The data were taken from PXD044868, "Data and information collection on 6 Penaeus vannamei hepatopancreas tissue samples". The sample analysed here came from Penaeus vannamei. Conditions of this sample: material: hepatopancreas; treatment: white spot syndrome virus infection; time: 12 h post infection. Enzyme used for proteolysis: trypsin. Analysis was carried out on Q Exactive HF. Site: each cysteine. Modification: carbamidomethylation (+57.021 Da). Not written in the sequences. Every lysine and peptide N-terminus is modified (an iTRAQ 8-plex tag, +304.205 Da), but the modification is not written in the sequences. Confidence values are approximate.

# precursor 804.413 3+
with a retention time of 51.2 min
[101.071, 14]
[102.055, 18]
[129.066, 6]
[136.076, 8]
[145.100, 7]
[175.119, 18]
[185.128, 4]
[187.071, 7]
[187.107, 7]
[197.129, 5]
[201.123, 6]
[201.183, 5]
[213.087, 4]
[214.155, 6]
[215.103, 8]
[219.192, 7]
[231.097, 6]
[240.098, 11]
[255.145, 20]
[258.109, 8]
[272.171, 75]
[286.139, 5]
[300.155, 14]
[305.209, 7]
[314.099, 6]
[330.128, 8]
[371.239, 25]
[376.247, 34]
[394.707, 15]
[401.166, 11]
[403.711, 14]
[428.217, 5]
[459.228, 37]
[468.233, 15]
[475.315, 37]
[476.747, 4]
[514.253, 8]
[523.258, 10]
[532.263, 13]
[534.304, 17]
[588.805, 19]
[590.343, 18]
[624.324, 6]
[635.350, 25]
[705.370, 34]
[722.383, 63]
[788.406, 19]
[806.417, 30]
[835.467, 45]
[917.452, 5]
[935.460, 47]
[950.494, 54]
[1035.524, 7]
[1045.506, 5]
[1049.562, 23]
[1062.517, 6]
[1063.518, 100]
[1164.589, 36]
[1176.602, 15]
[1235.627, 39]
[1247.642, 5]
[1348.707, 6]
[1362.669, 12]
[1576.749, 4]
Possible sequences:
#1 AVDDTEQIADVDISTYVPR | 0.99
Matched intensity: 84% | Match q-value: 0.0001
Peak assignments:
[101.071, 14] (Q immonium)
[102.055, 18] (E immonium)
[129.066, 6] (unknown)
[136.076, 8] (Y immonium)
[145.100, 7] (unknown)
[175.119, 18] (y1+)
[185.128, 4] (int. IA)
[187.071, 7] (int. AD)
[187.107, 7] (int. VD-CO)
[197.129, 5] (int. VP)
[201.123, 6] (int. IS)
[201.183, 5] (unknown)
[213.087, 4] (int. TE-H2O)
[214.155, 6] (unknown)
[215.103, 8] (int. VD)
[219.192, 7] (unknown)
[231.097, 6] (int. TE)
[240.098, 11] (int. EQ-H2O)
[255.145, 20] (y2-NH3+)
[258.109, 8] (int. EQ)
[272.171, 75] (y2+)
[286.139, 5] (int. ADV)
[300.155, 14] (int. IAD)
[305.209, 7] (unknown)
[314.099, 6] (unknown)
[330.128, 8] (int. VDD)
[371.239, 25] (y3+)
[376.247, 34] (b1+)
[394.707, 15] (unknown)
[401.166, 11] (int. ADVD)
[403.711, 14] (unknown)
[428.217, 5] (int. QIAD)
[459.228, 37] (unknown)
[468.233, 15] (unknown)
[475.315, 37] (b2+)
[476.747, 4] (unknown)
[514.253, 8] (unknown)
[523.258, 10] (unknown)
[532.263, 13] (unknown)
[534.304, 17] (y4+)
[588.805, 19] (unknown)
[590.343, 18] (b3+)
[624.324, 6] (unknown)
[635.350, 25] (y5+)
[705.370, 34] (b4+)
[722.383, 63] (y6+)
[788.406, 19] (b5-H2O+)
[806.417, 30] (b5+)
[835.467, 45] (y7+)
[917.452, 5] (b6-H2O+)
[935.460, 47] (b6+)
[950.494, 54] (y8+)
[1035.524, 7] (a7+)
[1045.506, 5] (b7-H2O+)
[1049.562, 23] (y9+)
[1062.517, 6] (unknown)
[1063.518, 100] (b7+)
[1164.589, 36] (y10+)
[1176.602, 15] (b8+)
[1235.627, 39] (y11+)
[1247.642, 5] (b9+)
[1348.707, 6] (y12+)
[1362.669, 12] (b10+)
[1576.749, 4] (b12+)